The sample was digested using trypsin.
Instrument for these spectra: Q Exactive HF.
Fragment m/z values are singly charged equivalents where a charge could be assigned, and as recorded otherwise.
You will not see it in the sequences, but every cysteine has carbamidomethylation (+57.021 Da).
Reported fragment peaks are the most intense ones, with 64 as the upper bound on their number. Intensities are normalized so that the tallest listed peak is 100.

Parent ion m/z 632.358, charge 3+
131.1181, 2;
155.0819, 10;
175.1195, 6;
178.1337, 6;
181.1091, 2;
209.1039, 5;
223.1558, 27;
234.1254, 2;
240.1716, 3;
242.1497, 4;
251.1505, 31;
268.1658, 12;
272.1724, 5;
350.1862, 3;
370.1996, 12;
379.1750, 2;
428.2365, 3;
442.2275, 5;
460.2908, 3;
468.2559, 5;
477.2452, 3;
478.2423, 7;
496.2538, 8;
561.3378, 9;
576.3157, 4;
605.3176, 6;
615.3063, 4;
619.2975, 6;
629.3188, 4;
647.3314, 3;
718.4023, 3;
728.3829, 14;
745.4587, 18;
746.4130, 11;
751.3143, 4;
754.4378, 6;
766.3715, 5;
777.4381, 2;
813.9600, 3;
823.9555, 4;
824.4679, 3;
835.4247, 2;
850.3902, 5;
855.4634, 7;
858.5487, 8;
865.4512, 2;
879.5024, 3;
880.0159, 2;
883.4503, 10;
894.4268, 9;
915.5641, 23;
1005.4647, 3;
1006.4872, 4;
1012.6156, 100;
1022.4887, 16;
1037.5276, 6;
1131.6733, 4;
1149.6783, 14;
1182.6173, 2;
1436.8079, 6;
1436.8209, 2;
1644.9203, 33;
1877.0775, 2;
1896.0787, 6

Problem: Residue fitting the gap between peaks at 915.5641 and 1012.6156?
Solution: Observed 97.0515, residue mass 97.0528, matched to proline (P).

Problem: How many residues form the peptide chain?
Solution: It has 18 residues.

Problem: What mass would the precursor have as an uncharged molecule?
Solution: Neutral mass: 1894.052 Da; formula: (m/z − 1.00728) × 3.

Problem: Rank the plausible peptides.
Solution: HLHATSVHPGIIATALTR
Est. probability: 0.99

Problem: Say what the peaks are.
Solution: int(PG) at 155.0819; y(1) at 175.1195; int(HA-CO) at 181.1091; int(HA) at 209.1039; a(2) at 223.1558; b(2) at 251.1505; int(PGI) at 268.1658; b(3)-H2O at 370.1996; b(8)²⁺ at 442.2275; y(4) at 460.2908; y(5) at 561.3378; b(6)-H2O at 629.3188; b(6) at 647.3314; b(14)²⁺ at 718.4023; b(7)-H2O at 728.3829; y(7) at 745.4587; y(15)²⁺ at 754.4378; y(16)-H2O²⁺ at 813.9600; a(8) at 855.4634; y(8) at 858.5487; b(8)-H2O at 865.4512; y(17)²⁺ at 879.5024; b(8) at 883.4503; y(9) at 915.5641; y(10) at 1012.6156; b(10) at 1037.5276; y(11)-H2O at 1131.6733; y(11) at 1149.6783; y(14) at 1436.8209; y(16) at 1644.9203

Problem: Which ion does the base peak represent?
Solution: The peak at m/z 1012.6156 is assigned to y(10), which represents the last 10 residues (PGIIATALTR), charge 1+.

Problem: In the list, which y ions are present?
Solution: y1, y4, y5, y7, y8, y9, y10, y11, y14, y15, y16 and y17.